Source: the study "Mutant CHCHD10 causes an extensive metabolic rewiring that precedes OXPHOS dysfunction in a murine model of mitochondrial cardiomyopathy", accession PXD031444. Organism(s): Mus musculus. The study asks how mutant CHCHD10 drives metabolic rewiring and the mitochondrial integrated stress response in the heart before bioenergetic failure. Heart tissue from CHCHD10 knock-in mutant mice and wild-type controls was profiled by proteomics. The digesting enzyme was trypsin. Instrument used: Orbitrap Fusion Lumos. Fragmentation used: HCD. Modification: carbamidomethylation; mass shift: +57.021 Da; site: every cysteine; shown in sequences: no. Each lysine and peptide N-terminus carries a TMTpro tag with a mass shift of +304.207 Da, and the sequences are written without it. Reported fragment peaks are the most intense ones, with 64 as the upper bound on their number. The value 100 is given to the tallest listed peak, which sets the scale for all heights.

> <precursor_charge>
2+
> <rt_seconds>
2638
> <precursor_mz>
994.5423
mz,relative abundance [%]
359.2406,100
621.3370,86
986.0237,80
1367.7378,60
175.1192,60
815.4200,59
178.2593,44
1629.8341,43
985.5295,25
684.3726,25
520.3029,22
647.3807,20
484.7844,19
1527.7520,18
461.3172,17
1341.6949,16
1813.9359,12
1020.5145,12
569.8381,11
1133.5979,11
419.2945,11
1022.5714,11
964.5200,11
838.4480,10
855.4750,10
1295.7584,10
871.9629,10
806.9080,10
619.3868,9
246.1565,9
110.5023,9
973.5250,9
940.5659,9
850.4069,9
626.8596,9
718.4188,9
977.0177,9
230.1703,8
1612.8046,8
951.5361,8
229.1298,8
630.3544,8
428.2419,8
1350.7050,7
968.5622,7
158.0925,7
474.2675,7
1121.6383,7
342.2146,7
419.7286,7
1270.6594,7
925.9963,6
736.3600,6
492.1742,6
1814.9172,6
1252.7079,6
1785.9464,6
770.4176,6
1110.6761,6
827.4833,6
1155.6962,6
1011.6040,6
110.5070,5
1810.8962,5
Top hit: RGEAHLAVNDFDLAR
Reliability: 99%
Modifications: only the fixed ones
Calculated monoisotopic mass: 1987.0560 Da
Mass error: +7.1 ppm
Matched intensity: 81%
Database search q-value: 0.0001
Protein match: Peptidyl-prolyl cis-trans isomerase FKBP4 (Fkbp4, P30416)
Residues: 359-373
Taxon: Mus musculus
Measured neutral mass: 1987.070 Da
Stretches of unproven order: G2-E3
What each peak is: y1-NH3 (158.0925) | y1 (175.1192) | y2-NH3 (229.1298) | y2 (246.1565) | y3-NH3 (342.2146) | y3 (359.2406) | b1 (461.3172) | y4 (474.2675) | internal NDFD (492.1742) | b7++ (520.3029) | b8++ (569.8381) | a3 (619.3868) | y5 (621.3370) | b9++ (626.8596) | b3-NH3 (630.3544) | b3 (647.3807) | b10++ (684.3726) | b4 (718.4188) | y6 (736.3600) | b12-NH3++ (806.9080) | b12++ (815.4200) | a5 (827.4833) | b5-NH3 (838.4480) | y7 (850.4069) | b5 (855.4750) | b13++ (871.9629) | a6 (940.5659) | b6-NH3 (951.5361) | b6 (968.5622) | parent-H2O++ (985.5295) | parent-NH3++ (986.0237) | y9 (1020.5145) | b7-NH3 (1022.5714) | b8-NH3 (1121.6383) | y10 (1133.5979) | b9 (1252.7079) | y11 (1270.6594) | y12 (1341.6949) | b10-NH3 (1350.7050) | b10 (1367.7378) | y14 (1527.7520) | b12-NH3 (1612.8046) | b12 (1629.8341)